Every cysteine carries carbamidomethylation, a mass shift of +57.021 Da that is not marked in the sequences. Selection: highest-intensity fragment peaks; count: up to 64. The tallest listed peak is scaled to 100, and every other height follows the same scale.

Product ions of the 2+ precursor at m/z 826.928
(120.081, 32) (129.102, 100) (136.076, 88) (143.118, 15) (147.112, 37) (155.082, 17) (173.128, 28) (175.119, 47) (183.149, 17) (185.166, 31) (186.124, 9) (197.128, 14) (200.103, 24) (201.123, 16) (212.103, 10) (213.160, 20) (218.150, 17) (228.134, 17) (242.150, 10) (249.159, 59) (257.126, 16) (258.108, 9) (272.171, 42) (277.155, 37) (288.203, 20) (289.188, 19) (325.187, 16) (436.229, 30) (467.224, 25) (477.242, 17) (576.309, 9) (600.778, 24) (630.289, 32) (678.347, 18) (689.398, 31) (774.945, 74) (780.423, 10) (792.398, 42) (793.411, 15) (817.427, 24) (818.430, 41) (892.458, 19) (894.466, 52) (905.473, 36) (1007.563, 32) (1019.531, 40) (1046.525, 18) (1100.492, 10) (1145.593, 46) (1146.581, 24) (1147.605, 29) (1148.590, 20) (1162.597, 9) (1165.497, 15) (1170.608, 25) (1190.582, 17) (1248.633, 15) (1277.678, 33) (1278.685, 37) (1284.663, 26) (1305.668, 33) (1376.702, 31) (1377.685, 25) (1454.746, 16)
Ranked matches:
1. IYAGTQNLNEINFR: high
Modifications: none; Share of listed intensity explained: 30%; Backbone bonds with an ion: 10 of 13; Protein: Bee-milk protein (A0A7M6W5N4); Neutral mass: 1651.841 Da; Residues the ladder does not order: I1-Y2, E10-I11, N12-F13
Peak assignments:
- 136.076: Imm-Y
- 249.159: a2
- 175.119: y1
- 792.398: y6
- 1019.531: y8
- 277.155: b2
- 905.473: y7
- 1305.668: y11
- 120.081: Imm-F
- 1376.702: y12
- 436.229: y3
- 1147.605: y9
- 678.347: y5
- 1248.633: y10
Likely interfering peptide: QAGLNYINYSQIAAK (2+), giving y1 147.112, b2 200.103, y2 218.150, b3 257.126, y3 289.188, y7 780.423, y8 894.466, y10 1170.608, y11 1284.663

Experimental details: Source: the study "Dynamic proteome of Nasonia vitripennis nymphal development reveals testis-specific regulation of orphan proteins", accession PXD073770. Origin (species): Nasonia vitripennis. Proteins were subjected to digestion with trypsin. What were the spectra measured on? Q Exactive HF.